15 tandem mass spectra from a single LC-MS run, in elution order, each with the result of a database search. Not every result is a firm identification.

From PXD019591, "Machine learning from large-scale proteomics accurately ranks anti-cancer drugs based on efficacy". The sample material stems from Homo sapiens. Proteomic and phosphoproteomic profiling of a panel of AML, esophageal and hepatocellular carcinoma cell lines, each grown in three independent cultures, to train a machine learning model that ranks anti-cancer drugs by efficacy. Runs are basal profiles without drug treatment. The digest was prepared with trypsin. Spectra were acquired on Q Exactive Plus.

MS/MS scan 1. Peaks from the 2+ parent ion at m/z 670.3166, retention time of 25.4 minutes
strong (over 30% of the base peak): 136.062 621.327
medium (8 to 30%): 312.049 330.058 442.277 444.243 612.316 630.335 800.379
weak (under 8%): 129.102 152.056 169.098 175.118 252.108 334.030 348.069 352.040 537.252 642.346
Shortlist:
* GGHERPPS[+79.9663]PGLR: 90%
Chemical formula: C53H87N20O19P | Monoisotopic mass: 1338.6194 Da | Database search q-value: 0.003
Peak annotations: 175.118 is y1, 252.108 is b3, 442.277 is y4, 537.252 is b5, 621.327 is parent-H3PO4^2, 800.379 is b8-H3PO4

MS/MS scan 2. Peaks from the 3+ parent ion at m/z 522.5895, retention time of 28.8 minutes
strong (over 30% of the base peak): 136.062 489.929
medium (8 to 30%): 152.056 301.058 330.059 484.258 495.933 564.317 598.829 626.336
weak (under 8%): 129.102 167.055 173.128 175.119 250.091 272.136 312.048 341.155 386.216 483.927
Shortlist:
* RDS[+79.9663]GVGASLTRPNR: 90%
Chemical formula: C59H105N24O24P | Monoisotopic mass: 1564.7471 Da | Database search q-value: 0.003
Peak annotations: 175.119 is y1, 272.136 is b2, 341.155 is b3-H3PO4, 386.216 is y3, 489.929 is parent-H3PO4^3, 564.317 is y11^2, 598.829 is y12-H3PO4^2, 626.336 is y5-NH3

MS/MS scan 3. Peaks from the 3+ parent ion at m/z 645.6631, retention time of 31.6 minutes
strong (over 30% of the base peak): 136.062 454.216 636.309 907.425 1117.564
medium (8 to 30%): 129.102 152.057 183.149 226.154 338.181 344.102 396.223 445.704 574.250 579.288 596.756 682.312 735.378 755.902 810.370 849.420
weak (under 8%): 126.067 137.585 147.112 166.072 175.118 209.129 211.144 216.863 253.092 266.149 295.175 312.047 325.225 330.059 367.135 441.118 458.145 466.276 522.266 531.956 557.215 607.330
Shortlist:
* KPTS[+79.9663]PVKPIPQNTEYR: 98%
Chemical formula: C83H136N23O28P | Monoisotopic mass: 1933.9663 Da
Peak annotations: 175.118 is y1, 183.149 is int PI-CO, 209.129 is b2-NH3, 211.144 is int PI, 226.154 is b2, 325.225 is int PVK, 338.181 is y2, 396.223 is b4-H3PO4, 445.704 is y7-NH3^2, 454.216 is y7^2, 682.312 is y5, 755.902 is y13-H3PO4^2, 810.370 is y6, 907.425 is y7, 1117.564 is y9

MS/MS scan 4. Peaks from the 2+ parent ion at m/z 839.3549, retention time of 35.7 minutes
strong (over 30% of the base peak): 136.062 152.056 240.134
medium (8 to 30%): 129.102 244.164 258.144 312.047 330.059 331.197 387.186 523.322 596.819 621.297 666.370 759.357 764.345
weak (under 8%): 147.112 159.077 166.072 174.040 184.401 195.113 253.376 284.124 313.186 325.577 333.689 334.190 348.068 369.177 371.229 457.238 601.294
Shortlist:
* ASVLDTSM[+15.9949]SAGSGS[+79.9663]PSK: 90%
Chemical formula: C63H109N18O31PS | Monoisotopic mass: 1676.6964 Da
Peak annotations: 129.102 is y1-H2O, 147.112 is y1, 159.077 is b2, 240.134 is b3-H2O, 258.144 is b3, 313.186 is y3-H2O, 331.197 is y3, 371.229 is b4, 457.238 is y5-H3PO4, 601.294 is y7-H3PO4, 759.357 is y9-H3PO4

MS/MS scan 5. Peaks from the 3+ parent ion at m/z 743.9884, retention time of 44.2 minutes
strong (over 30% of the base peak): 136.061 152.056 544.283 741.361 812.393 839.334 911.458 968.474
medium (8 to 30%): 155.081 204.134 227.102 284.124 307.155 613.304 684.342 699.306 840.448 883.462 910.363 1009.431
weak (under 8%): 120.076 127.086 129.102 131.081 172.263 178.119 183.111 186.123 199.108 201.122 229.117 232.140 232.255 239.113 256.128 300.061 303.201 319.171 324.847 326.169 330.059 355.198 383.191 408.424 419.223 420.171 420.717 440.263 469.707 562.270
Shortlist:
* S[+79.9663]AASREDLVGPEVGAS[+79.9663]PQSGR: 70%
* SAAS[+79.9663]REDLVGPEVGAS[+79.9663]PQSGR: 25%
Positional isomers that this scan does not fully resolve.
Peak annotations for the first candidate: 127.086 is int GP-CO, 155.081 is int GP, 199.108 is int PE-CO, 201.122 is int DL-CO, 227.102 is int PE, 229.117 is int DL, 232.140 is y2, 284.124 is int GPE, 307.155 is y6-H3PO4^2, 319.171 is y3, 326.169 is int PEV, 383.191 is int VGPE, 420.171 is y8^2, 420.717 is y9-H3PO4^2, 469.707 is y9^2, 544.283 is y5, 613.304 is y6-H3PO4, 684.342 is y7-H3PO4, 699.306 is b7-H3PO4, 741.361 is y8-H3PO4, 812.393 is b8-H3PO4, 839.334 is y8, 910.363 is b8, 911.458 is b9-H3PO4, 968.474 is b10-H3PO4, 1009.431 is b9

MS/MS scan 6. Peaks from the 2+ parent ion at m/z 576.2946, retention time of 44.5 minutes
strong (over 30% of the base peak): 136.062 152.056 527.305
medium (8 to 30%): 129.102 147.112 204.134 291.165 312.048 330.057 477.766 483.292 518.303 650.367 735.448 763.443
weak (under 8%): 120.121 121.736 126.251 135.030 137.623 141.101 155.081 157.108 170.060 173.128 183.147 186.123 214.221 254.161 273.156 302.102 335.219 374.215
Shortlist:
* RPVS[+79.9663]DLLSGK: 99%
Chemical formula: C46H83N14O18P | Monoisotopic mass: 1150.5747 Da | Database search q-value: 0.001
Peak annotations: 129.102 is y1-H2O, 147.112 is y1, 186.123 is y2-H2O, 204.134 is y2, 254.161 is b2, 273.156 is y3-H2O, 291.165 is y3, 335.219 is b3-H2O, 527.305 is parent-H3PO4^2, 650.367 is b6-H3PO4, 763.443 is b7-H3PO4

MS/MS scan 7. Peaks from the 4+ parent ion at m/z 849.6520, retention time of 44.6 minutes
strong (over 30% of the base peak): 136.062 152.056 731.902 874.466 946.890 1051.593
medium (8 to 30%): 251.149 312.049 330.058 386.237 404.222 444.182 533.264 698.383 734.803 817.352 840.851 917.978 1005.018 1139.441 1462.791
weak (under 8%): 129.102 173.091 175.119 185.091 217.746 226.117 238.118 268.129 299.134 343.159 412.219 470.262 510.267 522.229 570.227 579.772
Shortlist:
* ATS[+79.9663]PLC[+57.0215]TSTASMVSSSPSTPSNIPQKPSQPAAK: 25%
* ATSPLC[+57.0215]TS[+79.9663]TASMVSSSPSTPSNIPQKPSQPAAK: 25%
* ATSPLC[+57.0215]T[+79.9663]STASMVSSSPSTPSNIPQKPSQPAAK: 15%
* ATSPLC[+57.0215]TST[+79.9663]ASMVSSSPSTPSNIPQKPSQPAAK: 10%
Positional isomers that this scan does not fully resolve.
Peak annotations for the first candidate: 129.102 is y1-H2O, 173.091 is b2, 185.091 is int SP, 226.117 is int PQ, 299.134 is int PSN, 386.237 is y4, 412.219 is int PSNI, 698.383 is y7, 731.902 is y14^2, 874.466 is y17^2, 917.978 is y18^2, 1005.018 is y20^2, 1051.593 is y10, 1139.441 is b11-H2O, 1462.791 is y14

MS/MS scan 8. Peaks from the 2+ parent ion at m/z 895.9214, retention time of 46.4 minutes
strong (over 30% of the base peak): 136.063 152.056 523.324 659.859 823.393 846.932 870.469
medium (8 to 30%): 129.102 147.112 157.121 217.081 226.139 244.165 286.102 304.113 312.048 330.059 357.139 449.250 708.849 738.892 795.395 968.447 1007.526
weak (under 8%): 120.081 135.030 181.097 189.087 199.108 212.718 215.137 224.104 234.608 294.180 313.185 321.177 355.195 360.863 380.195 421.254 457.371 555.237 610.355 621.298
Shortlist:
* SESAPTLHPYSPLS[+79.9663]PK: 99%
Chemical formula: C77H120N19O28P | Monoisotopic mass: 1789.8288 Da | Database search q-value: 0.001
Peak annotations: 129.102 is y1-H2O, 147.112 is y1, 181.097 is int PT-H2O, 189.087 is a2, 199.108 is int PT, 215.137 is int TL, 217.081 is b2, 244.165 is y2, 286.102 is b3-H2O, 304.113 is b3, 313.185 is y3-H3PO4, 357.139 is b4-H2O, 449.250 is int PTLH, 523.324 is y5-H3PO4, 555.237 is b6-H2O, 610.355 is y6-H3PO4, 621.298 is y5, 659.859 is y12-H3PO4^2, 708.849 is y12^2, 738.892 is y14-H3PO4^2, 795.395 is a8, 823.393 is b8, 846.932 is parent-H3PO4^2, 870.469 is y8-H3PO4, 968.447 is y8, 1007.526 is y9-H3PO4

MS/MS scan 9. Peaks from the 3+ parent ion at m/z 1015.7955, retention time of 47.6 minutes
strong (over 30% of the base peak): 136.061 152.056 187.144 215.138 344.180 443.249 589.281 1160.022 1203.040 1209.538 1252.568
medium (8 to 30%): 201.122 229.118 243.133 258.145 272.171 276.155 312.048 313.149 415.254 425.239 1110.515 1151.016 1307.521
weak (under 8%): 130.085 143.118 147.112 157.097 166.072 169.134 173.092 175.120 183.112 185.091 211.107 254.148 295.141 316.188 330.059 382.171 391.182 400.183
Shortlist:
* TLEVVSPSQSVTGSAGHTPYYQS[+79.9663]PTDEK: 90%
Chemical formula: C128H198N33O51P | Monoisotopic mass: 3044.3652 Da
Peak annotations: 130.085 is y1-NH3, 147.112 is y1, 157.097 is int SP-CO, 183.112 is int VT-H2O, 185.091 is int SP, 187.144 is a2, 201.122 is int VT, 211.107 is int EV-H2O, 215.138 is b2, 229.118 is int EV, 243.133 is int LE, 258.145 is y2-H2O, 276.155 is y2, 295.141 is y5^2, 313.149 is int PSQ, 316.188 is a3, 344.180 is b3, 391.182 is y3, 400.183 is int SPSQ, 415.254 is a4, 425.239 is b4-H2O, 443.249 is b4, 589.281 is y5, 1160.022 is y22-H3PO4^2, 1209.538 is y10-H3PO4, 1307.521 is y10

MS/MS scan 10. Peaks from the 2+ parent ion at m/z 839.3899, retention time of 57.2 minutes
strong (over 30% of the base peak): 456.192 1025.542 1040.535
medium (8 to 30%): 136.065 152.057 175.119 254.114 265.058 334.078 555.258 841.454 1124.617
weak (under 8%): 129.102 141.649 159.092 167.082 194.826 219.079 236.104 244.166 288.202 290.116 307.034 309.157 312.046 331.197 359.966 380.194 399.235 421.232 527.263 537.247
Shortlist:
* S[+79.9663]PSMAVPSPGWVASPK: 90%
Chemical formula: C72H113N18O24PS | Monoisotopic mass: 1676.7633 Da | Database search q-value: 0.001
Peak annotations: 129.102 is y1-H2O, 159.092 is W immonium, 167.082 is b2-H3PO4, 219.079 is int SM, 244.166 is y2, 254.114 is b3-H3PO4, 265.058 is b2, 290.116 is int SMA, 331.197 is y3, 334.078 is b3-H2O, 421.232 is y8^2, 456.192 is b5-H3PO4, 555.258 is b6-H3PO4, 841.454 is y8, 1025.542 is y10, 1124.617 is y11

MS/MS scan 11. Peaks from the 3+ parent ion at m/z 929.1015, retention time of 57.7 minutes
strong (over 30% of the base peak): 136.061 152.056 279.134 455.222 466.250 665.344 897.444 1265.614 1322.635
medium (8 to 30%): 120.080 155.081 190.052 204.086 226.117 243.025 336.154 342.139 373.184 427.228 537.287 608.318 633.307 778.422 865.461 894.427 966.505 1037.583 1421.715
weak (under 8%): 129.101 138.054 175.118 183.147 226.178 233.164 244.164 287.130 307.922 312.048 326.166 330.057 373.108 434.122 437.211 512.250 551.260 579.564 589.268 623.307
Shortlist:
* GSGS[+79.9663]ALGGPLDPQFVGPSDTSLGAAPGHR: 75%
* GS[+79.9663]GSALGGPLDPQFVGPSDTSLGAAPGHR: 25%
Positional isomers that this scan does not fully resolve.
Peak annotations for the first candidate: 120.080 is F immonium, 155.081 is int GP, 175.118 is y1, 226.117 is int PQ, 326.166 is int PLD, 342.139 is b5-H3PO4, 373.184 is int PQF, 455.222 is b6-H3PO4, 466.250 is y4, 512.250 is b7-H3PO4, 537.287 is y5, 608.318 is y6, 633.307 is y13^2, 665.344 is y7, 778.422 is y8, 865.461 is y9, 894.427 is b11-H3PO4, 897.444 is y18^2, 966.505 is y10, 1265.614 is y13, 1322.635 is y14, 1421.715 is y15

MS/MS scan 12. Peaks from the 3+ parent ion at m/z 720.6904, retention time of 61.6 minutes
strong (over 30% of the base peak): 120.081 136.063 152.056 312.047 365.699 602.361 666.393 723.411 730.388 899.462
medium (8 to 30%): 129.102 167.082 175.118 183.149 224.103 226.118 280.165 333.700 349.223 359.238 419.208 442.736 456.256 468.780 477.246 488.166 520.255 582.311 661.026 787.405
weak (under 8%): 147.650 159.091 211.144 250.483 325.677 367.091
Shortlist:
* KDEWGLVAPIS[+79.9663]PGPLTPM[+15.9949]R: 90%
Chemical formula: C94H151N24O30PS | Monoisotopic mass: 2159.0486 Da | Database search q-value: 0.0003
Peak annotations: 159.091 is W immonium, 175.118 is y1, 226.118 is b2-H2O, 333.700 is y6-CH4SO^2, 365.699 is y6^2, 419.208 is y3, 442.736 is y8^2, 456.256 is y4-CH4SO, 477.246 is y9-H3PO4^2, 520.255 is y4, 582.311 is y11-H3PO4^2, 666.393 is y6-CH4SO, 723.411 is y7-CH4SO, 730.388 is y6, 787.405 is y7, 899.462 is b8

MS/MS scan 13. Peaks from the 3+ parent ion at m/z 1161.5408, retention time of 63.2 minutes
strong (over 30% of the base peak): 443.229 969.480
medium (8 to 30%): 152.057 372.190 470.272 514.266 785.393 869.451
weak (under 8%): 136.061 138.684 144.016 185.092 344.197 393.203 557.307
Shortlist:
* [-17.0265]-QFIAAQNLGPASGHGTPASS[+79.9663]PSSSSLPSPMSPTPR: 20%
* [-17.0265]-QFIAAQNLGPASGHGT[+79.9663]PASSPSSSSLPSPMSPTPR: 10%
* [-17.0265]-QFIAAQNLGPASGHGTPASSPSSS[+79.9663]SLPSPMSPTPR: 5%
* [-17.0265]-QFIAAQNLGPASGHGTPASSPSS[+79.9663]SSLPSPMSPTPR: 5%
Positional isomers that this scan does not fully resolve.
Peak annotations for the first candidate: 185.092 is int PS, 344.197 is a3, 372.190 is b3, 393.203 is y7^2, 443.229 is b4, 470.272 is y4, 514.266 is b5, 557.307 is y5, 785.393 is y7, 869.451 is b8, 969.480 is y9

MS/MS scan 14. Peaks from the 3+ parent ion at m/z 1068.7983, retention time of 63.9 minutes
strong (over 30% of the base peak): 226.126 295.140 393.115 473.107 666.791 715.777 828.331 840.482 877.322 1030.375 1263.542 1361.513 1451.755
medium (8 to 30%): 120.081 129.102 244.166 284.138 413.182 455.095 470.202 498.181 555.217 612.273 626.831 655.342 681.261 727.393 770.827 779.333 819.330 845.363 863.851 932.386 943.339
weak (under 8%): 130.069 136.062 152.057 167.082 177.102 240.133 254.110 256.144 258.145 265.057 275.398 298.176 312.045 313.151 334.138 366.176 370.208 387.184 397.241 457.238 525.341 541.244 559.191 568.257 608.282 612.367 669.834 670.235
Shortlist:
* KPSLVSDLPWEGAAPQS[+79.9663]PSFSGSEDSGS[+79.9663]PK: 95%
Chemical formula: C133H204N34O54P2 | Monoisotopic mass: 3203.3737 Da
Peak annotations: 120.081 is F immonium, 129.102 is y1-H2O, 240.133 is int AAP, 244.166 is y2, 256.144 is int PW-CO, 265.057 is int S[+79.9663]P, 284.138 is int PW, 298.176 is b6-NH3^2, 370.208 is y4-H3PO4, 393.115 is int PQS[+79.9663], 413.182 is int PWE, 457.238 is y5-H3PO4, 470.202 is int PWEG, 525.341 is b5, 541.244 is int PWEGA, 555.217 is y5, 612.273 is int PWEGAA, 612.367 is b6, 626.831 is b11^2, 655.342 is b12^2, 670.235 is y6, 681.261 is y13^2, 715.777 is y14-H3PO4^2, 727.393 is b7, 828.331 is y16-H3PO4^2, 840.482 is b8, 845.363 is y9-H3PO4, 863.851 is y17-H3PO4^2, 877.322 is y16^2, 932.386 is y10-H3PO4, 943.339 is y9, 1030.375 is y10, 1263.542 is y13-H3PO4, 1361.513 is y13, 1451.755 is b14

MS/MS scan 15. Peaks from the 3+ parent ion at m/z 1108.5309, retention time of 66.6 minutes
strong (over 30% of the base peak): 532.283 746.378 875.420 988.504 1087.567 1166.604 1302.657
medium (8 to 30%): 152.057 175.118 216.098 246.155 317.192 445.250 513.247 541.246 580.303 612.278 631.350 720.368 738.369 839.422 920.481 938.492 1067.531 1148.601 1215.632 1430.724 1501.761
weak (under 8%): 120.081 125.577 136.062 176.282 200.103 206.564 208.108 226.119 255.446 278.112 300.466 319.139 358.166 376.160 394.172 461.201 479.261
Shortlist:
* TPQGPVSATVEVSS[+79.9663]PTGFAQSQVLEDVSQAAR: 80%
* TPQGPVSATVEVSSPT[+79.9663]GFAQSQVLEDVSQAAR: 10%
* TPQGPVSATVEVS[+79.9663]SPTGFAQSQVLEDVSQAAR: 5%
Positional isomers that this scan does not fully resolve.
Peak annotations for the first candidate: 120.081 is F immonium, 175.118 is y1, 200.103 is int AQ, 216.098 is int QS, 226.119 is int PQ, 246.155 is y2, 317.192 is y3, 445.250 is y4, 479.261 is int PQGPV, 532.283 is y5, 580.303 is b6, 631.350 is y6, 720.368 is b8-H2O, 738.369 is b8, 746.378 is y7, 839.422 is b9, 875.420 is y8, 920.481 is b10-H2O, 938.492 is b10, 988.504 is y9, 1067.531 is b11, 1087.567 is y10, 1148.601 is b12-H2O, 1166.604 is b12, 1215.632 is y11, 1302.657 is y12, 1430.724 is y13, 1501.761 is y14